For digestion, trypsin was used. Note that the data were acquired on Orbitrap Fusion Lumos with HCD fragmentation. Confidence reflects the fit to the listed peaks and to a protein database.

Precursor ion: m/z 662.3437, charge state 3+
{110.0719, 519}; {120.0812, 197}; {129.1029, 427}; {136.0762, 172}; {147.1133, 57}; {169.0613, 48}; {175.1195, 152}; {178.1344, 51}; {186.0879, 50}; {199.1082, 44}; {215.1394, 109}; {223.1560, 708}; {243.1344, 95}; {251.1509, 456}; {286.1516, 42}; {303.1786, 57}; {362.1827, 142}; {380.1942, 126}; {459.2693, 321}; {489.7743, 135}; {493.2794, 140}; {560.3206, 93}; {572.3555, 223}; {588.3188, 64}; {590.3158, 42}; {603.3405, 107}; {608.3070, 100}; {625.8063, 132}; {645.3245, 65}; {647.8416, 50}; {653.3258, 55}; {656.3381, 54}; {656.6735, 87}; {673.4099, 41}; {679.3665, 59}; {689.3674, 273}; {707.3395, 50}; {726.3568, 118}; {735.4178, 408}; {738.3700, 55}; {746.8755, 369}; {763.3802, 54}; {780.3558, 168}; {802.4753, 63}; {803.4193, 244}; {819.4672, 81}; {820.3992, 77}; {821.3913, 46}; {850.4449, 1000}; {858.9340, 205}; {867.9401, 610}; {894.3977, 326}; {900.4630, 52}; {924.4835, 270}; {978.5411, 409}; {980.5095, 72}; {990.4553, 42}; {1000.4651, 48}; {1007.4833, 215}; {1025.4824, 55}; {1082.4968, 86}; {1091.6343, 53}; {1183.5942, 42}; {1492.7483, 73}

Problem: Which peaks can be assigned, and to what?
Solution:
mz,ion
175.1195,y1
303.1786,y2
459.2693,y4
572.3555,y5
735.4178,y6
850.4449,y7
978.5411,y8
489.7743,y8^2
1091.6343,y9
603.3405,y10^2
689.3674,y12^2
1492.7483,y13
746.8755,y13^2
803.4193,y14^2
867.9401,y15^2
924.4835,y16^2
251.1509,b2
380.1942,b3
493.2794,b4
608.3070,b5
780.3558,b7
894.3977,b8
1007.4833,b9
625.8063,b11^2
707.3395,b12^2
286.1516,y2-NH3
738.3700,y13-NH3^2
858.9340,y15-H2O^2
362.1827,b3-H2O
990.4553,b9-NH3
223.1560,a2
656.3381,precursor-H2O^3
656.6735,precursor-NH3^3
215.1394,internal IE-CO
243.1344,internal IE
110.0719,imm(H)
136.0762,imm(Y)

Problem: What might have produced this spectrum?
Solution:
1) HIEIN(deam)GDNLKDYLGVQR	99%